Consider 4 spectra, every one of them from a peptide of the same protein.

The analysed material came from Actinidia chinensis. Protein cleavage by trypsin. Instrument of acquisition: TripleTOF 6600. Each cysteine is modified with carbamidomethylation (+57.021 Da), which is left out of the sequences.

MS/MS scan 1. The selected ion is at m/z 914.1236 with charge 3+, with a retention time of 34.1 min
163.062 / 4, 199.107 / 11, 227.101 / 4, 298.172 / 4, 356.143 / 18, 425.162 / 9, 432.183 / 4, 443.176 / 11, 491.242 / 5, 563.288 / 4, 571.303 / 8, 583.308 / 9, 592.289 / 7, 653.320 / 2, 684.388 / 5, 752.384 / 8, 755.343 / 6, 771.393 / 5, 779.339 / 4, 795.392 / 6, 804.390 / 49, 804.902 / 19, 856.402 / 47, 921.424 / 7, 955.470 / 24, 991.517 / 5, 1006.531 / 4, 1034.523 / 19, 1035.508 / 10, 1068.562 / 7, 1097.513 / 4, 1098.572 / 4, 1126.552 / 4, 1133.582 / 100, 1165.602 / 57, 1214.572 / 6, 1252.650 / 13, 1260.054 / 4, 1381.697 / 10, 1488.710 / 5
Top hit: AAGSYLKDDIVPEESPLVTYTSGEAK (confidence 99%)
Fragment assignments:
199.107 → internal-PE-CO
227.101 → internal-PE
356.143 → internal-PEE
432.183 → b5-H2O
443.176 → internal-PEES
491.242 → y5
563.288 → b6
583.308 → y11^2
592.289 → y6
755.343 → y7
795.392 → y15-H2O^2
804.390 → y15^2
856.402 → y8
921.424 → b9
955.470 → y9
1034.523 → b10
1068.562 → y10
1133.582 → b11
1165.602 → y11
1252.650 → y12
1381.697 → y13
1488.710 → b14

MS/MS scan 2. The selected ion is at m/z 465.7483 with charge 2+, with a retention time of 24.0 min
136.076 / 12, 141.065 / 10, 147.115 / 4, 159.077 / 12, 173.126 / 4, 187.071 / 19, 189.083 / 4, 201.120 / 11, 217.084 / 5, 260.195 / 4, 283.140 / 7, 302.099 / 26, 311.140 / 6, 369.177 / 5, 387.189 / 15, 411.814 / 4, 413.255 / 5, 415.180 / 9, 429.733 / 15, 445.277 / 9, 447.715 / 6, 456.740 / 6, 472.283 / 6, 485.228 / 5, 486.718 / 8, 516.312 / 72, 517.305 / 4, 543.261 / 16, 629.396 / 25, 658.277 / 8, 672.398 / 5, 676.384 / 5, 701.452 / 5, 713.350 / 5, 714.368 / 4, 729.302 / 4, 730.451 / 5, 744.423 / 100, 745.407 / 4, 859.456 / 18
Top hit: ADDIANALK (confidence 99%)
Fragment assignments:
147.115 → y1
159.077 → a2
187.071 → b2
260.195 → y2
302.099 → b3
387.189 → a4
415.180 → b4
445.277 → y4
456.740 → p-H2O^2
516.312 → y5
629.396 → y6
744.423 → y7
859.456 → y8

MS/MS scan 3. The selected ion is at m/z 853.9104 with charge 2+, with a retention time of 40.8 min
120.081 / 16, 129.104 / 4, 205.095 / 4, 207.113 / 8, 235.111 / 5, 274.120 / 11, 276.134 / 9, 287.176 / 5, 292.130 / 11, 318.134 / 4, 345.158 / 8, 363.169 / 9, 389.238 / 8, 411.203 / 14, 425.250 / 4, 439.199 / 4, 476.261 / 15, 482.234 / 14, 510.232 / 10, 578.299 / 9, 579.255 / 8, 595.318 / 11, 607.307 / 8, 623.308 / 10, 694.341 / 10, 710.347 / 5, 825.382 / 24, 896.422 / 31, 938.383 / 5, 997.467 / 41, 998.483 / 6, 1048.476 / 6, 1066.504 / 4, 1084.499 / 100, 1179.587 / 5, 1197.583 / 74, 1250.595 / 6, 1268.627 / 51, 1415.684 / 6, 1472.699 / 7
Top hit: FSGFALSTAMSMSELK (confidence 99%)
Fragment assignments:
120.081 → Imm-F
129.104 → y1-H2O
205.095 → internal-GF
207.113 → a2
235.111 → b2
274.120 → b3-H2O
276.134 → internal-GFA
292.130 → b3
389.238 → y3
411.203 → a4
439.199 → b4
510.232 → b5
595.318 → a6
607.307 → y5
623.308 → b6
694.341 → y6
710.347 → b7
825.382 → y7
896.422 → y8
997.467 → y9
1066.504 → y10-H2O
1084.499 → y10
1179.587 → y11-H2O
1197.583 → y11
1250.595 → y12-H2O
1268.627 → y12
1415.684 → y13
1472.699 → y14

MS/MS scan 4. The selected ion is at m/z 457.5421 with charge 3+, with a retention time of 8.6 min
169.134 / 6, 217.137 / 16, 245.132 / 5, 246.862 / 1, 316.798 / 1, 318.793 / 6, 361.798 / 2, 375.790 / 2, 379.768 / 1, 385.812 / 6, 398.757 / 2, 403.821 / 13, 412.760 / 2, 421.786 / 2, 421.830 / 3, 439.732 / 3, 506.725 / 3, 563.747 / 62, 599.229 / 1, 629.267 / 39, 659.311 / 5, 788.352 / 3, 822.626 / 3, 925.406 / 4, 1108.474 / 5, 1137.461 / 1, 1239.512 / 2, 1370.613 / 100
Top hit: LMNSHEGGSSHSK (confidence 99%)
Fragment assignments:
217.137 → a2
245.132 → b2
506.725 → y10^2
563.747 → y11^2
629.267 → y12^2
659.311 → y7
788.352 → y8
925.406 → y9
1108.474 → y11-H2O
1137.461 → b11
1239.512 → y12-H2O
1370.613 → p

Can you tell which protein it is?
Sucrose-phosphate synthase (CEY00_Acc06472, A0A2R6RG28).

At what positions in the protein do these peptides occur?
FSGFALSTAMSMSELK (813-828), LMNSHEGGSSHSK (891-903), AAGSYLKDDIVPEESPLVTYTSGEAK (1022-1047), ADDIANALK (1048-1056).

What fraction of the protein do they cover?
Out of 1065 residues, 64; that is 6%.